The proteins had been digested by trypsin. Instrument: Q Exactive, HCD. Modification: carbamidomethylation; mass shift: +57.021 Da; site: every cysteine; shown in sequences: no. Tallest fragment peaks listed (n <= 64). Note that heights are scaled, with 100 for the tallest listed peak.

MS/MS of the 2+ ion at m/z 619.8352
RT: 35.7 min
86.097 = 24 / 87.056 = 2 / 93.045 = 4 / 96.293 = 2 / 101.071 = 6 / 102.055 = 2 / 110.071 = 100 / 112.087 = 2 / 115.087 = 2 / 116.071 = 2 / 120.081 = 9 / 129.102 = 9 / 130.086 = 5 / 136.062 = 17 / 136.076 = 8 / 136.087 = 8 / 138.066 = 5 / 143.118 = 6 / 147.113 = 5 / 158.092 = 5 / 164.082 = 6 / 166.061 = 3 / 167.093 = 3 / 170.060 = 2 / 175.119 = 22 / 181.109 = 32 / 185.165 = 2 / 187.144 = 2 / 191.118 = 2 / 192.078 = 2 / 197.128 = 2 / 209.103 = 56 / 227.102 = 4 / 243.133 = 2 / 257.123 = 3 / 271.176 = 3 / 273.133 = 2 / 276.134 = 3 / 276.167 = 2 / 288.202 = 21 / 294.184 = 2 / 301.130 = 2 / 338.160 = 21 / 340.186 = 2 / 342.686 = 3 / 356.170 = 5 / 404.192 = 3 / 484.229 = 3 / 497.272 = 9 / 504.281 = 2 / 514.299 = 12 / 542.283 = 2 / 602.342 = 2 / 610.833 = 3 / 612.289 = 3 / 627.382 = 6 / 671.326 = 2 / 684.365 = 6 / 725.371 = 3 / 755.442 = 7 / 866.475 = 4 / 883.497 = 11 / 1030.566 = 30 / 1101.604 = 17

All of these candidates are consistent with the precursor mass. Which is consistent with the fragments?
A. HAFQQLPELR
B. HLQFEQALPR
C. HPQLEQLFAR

Candidate A: HAFQQLPELR.

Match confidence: very strong, 99%
Ion assignments: {"y1": 175.119, "y2": 288.202, "y4": 514.299, "y5": 627.382, "y6": 755.442, "y7": 883.497, "y8": 1030.566, "y9": 1101.604, "b2": 209.103, "b3": 356.170, "b4": 484.229, "b5": 612.289, "b6": 725.371, "y1-NH3": 158.092, "y2-NH3": 271.176, "y4-NH3": 497.272, "y7-NH3": 866.475, "b3-H2O": 338.160, "a2": 181.109, "precursor-H2O 2+": 610.833, "int PE": 227.102, "int EL": 243.133, "int QQ": 257.123, "int FQ": 276.134, "int LPE": 340.186, "int FQQ": 404.192, "imm L/I": 86.097, "imm Q": 101.071, "imm E": 102.055, "imm H": 110.071, "imm R-NH3": 112.087, "imm F": 120.081}